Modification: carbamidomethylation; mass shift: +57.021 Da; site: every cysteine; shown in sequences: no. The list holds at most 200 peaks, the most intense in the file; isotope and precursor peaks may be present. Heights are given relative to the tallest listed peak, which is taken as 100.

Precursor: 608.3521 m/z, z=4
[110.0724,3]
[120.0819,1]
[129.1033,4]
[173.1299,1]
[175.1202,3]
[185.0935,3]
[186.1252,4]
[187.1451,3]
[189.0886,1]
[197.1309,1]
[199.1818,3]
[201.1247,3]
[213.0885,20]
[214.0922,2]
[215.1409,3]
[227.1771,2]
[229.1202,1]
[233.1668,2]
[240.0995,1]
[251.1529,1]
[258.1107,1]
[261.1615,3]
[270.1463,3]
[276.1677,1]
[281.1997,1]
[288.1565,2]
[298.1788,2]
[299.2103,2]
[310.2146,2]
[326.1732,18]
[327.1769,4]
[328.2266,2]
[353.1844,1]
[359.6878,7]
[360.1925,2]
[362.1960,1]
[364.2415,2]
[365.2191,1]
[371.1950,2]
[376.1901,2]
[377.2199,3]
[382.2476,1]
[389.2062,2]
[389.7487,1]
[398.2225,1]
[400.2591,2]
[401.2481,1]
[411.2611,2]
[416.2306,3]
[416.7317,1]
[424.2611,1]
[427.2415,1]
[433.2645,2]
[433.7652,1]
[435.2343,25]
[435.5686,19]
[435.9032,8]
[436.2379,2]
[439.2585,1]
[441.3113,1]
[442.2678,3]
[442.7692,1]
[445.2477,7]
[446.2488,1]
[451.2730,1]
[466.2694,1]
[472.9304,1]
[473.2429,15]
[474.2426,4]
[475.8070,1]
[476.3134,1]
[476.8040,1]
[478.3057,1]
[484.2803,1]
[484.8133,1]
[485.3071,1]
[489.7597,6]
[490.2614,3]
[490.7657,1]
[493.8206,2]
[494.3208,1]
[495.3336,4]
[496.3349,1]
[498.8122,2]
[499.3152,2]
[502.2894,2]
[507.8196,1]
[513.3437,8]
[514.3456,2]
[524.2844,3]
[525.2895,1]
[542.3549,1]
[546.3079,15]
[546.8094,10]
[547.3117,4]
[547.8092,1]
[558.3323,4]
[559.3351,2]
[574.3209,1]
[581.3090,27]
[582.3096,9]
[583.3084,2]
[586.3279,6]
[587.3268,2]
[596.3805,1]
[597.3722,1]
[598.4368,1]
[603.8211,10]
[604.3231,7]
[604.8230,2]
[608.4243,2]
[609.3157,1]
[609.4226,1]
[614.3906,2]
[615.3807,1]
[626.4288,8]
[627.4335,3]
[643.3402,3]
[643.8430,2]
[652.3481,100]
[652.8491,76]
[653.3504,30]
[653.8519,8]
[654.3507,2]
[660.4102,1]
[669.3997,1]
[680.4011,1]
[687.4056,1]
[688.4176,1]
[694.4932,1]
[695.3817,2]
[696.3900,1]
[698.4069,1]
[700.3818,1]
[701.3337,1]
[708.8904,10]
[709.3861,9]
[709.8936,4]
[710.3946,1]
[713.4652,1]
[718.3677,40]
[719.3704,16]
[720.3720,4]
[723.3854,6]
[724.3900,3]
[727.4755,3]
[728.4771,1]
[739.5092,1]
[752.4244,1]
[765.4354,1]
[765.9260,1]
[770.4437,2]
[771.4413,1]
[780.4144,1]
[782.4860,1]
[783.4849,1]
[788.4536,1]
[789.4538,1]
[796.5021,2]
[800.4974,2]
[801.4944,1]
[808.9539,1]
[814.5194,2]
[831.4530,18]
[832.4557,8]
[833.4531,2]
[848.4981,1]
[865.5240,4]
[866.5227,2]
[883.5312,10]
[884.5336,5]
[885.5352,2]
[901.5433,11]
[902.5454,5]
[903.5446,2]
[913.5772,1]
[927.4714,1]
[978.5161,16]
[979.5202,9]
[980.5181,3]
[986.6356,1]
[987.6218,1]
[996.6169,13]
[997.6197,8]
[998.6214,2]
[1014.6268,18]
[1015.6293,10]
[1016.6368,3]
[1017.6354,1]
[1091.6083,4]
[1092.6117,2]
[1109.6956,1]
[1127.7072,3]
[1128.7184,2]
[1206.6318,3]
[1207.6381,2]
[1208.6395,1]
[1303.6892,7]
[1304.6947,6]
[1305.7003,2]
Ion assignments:
y1 +R: 175.1202
y2 +T: 276.1677
y3 +T: 377.2199
y4 +F: 524.2844
y5 +G: 581.3090
y6 +H: 718.3677
y6 2+: 359.6878
y7 +I: 831.4530
y7 2+: 416.2306
y8 +F: 978.5161
y8 2+: 489.7597
y9 +I: 1091.6083
y9 2+: 546.3079
y10 +D: 1206.6318
y10 2+: 603.8211
y11 +P: 1303.6892
y11 2+: 652.3481
y11 3+: 435.2343
y12 2+ +I: 708.8904
y12 3+: 472.9304
y13 2+ +L: 765.4354
y14 2+ +S: 808.9539
b2 +GK: 186.1252
b3 +L: 299.2103
b4 +T: 400.2591
b5 +I: 513.3437
b6 +I: 626.4288
b7 +T: 727.4755
b7 2+: 364.2415
b9 +SS: 901.5433
b9 2+: 451.2730
b10 +L: 1014.6268
b10 2+: 507.8196
b11 +I: 1127.7072
y11-H2O 2+: 643.3402
y12-NH3 2+: 700.3818
b3-H2O: 281.1997
b4-H2O: 382.2476
b5-H2O: 495.3336
b8-H2O: 796.5021
b9-H2O: 883.5312
b9-H2O 2+: 442.2678
b10-H2O: 996.6169
b10-H2O 2+: 498.8122
b11-H2O: 1109.6956
a6: 598.4368
a10: 986.6356
int SL-CO: 173.1299
int PD-CO: 185.0935
int LT-CO: 187.1451
int TS: 189.0886
int LT-H2O: 197.1309
int II-CO: 199.1818
int SL: 201.1247
int PD: 213.0885
int LT: 215.1409
int II: 227.1771
int DI: 229.1202
int IF-CO: 233.1668
int IH: 251.1529
int IF: 261.1615
int SSL-H2O: 270.1463
int SSL: 288.1565
int LTI-H2O: 310.2146
int IPD: 326.1732
int LTI: 328.2266
int DIF: 376.1901
int ITSS: 389.2062
int FIH: 398.2225
int SLIP: 411.2611
int LIPD: 439.2585
int LTII: 441.3113
int PDIF: 473.2429
int PDIFI: 586.3279
int PDIFIH: 723.3854
Imm-H: 110.0724
Imm-F: 120.0819
int PD M+1: 214.0922
int IPD M+1: 327.1769
y6 2+ M+1: 360.1925
y7 2+ M+1: 416.7317
y11 3+ M+1: 435.5686
y11 3+ M+2: 435.9032
y11 3+ M+3: 436.2379
b9-H2O 2+ M+1: 442.7692
int PDIF M+1: 474.2426
y8 2+ M+1: 490.2614
y8 2+ M+2: 490.7657
b5-H2O M+1: 496.3349
b10-H2O 2+ M+1: 499.3152
b5 M+1: 514.3456
y4 M+1: 525.2895
y9 2+ M+1: 546.8094
y9 2+ M+2: 547.3117
y9 2+ M+3: 547.8092
y5 M+1: 582.3096
y5 M+2: 583.3084
int PDIFI M+1: 587.3268
y10 2+ M+1: 604.3231
y10 2+ M+2: 604.8230
b6 M+1: 627.4335
y11-H2O 2+ M+1: 643.8430
y11 2+ M+1: 652.8491
y11 2+ M+2: 653.3504
y11 2+ M+3: 653.8519
y12 2+ M+1: 709.3861
y12 2+ M+2: 709.8936
y12 2+ M+3: 710.3946
y6 M+1: 719.3704
y6 M+2: 720.3720
int PDIFIH M+1: 724.3900
b7 M+1: 728.4771
y7 M+1: 832.4557
y7 M+2: 833.4531
b9-H2O M+1: 884.5336
b9-H2O M+2: 885.5352
b9 M+1: 902.5454
b9 M+2: 903.5446
y8 M+1: 979.5202
y8 M+2: 980.5181
b10-H2O M+1: 997.6197
b10-H2O M+2: 998.6214
b10 M+1: 1015.6293
b10 M+2: 1016.6368
b10 M+3: 1017.6354
y9 M+1: 1092.6117
b11 M+1: 1128.7184
y10 M+1: 1207.6381
y10 M+2: 1208.6395
y11 M+1: 1304.6947
y11 M+2: 1305.7003
Likeliest peptide: GKLTIITSSLIPDIFIHGFTTR (prob. 99%)
Mods: none
Calculated mass: 2429.3682 Da
Precursor mass error: +4.5 ppm
Matched intensity: 89%
Source protein: Purine nucleoside phosphorylase LACC1 (LACC1, Q8IV20)
Location: 176-197
Measured neutral mass: 2429.379 Da

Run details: Sample from Homo sapiens. The peptides come from proteins digested with trypsin. Spectra were acquired by HCD fragmentation.